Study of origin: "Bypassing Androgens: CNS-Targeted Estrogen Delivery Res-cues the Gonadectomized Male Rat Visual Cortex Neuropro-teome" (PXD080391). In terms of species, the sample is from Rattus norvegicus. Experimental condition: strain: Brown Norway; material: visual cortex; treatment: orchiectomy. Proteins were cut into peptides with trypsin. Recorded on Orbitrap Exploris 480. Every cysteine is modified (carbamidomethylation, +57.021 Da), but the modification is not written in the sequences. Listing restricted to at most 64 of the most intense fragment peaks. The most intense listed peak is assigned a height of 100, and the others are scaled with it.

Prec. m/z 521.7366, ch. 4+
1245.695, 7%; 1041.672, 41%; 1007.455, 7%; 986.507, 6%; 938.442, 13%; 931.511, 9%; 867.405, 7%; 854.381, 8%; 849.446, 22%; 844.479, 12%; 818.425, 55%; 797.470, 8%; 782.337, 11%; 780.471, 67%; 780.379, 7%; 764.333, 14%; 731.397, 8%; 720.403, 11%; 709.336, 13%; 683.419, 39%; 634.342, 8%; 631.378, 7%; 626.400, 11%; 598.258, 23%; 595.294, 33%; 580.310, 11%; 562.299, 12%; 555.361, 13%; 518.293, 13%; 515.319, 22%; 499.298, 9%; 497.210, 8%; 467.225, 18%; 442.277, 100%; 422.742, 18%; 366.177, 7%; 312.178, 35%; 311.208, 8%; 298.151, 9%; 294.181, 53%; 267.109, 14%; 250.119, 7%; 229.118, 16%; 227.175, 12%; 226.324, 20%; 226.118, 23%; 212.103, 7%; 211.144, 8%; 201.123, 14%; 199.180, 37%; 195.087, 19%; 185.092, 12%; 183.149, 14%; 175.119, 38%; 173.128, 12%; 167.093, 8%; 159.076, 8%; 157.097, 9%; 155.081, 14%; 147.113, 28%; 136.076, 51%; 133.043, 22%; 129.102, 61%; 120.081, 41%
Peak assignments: 133.043 = Imm-C(cam) | 136.076 = Imm-Y | 175.119 = y(1) | 267.109 = b(2) | 298.151 = y(5)++ | 312.178 = y(2) | 366.177 = b(3) | 467.225 = b(4) | 562.299 = b(5)-H2O | 580.310 = b(5) | 595.294 = y(5) | 709.336 = y(6) | 780.379 = y(7) | 854.381 = b(7) | 867.405 = y(8) | 938.442 = y(9)
Call: HEVTICNYEASANPADHR (prob. 0.99)
Modifications: only the fixed ones
Chemical formula: C86H130N28O31S
Mass error: -0.2 ppm
Backbone bonds with an ion: 12 of 17
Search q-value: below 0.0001
Stretches of unproven order: H1-E2, C6-N7, Y8-E9, P14-D16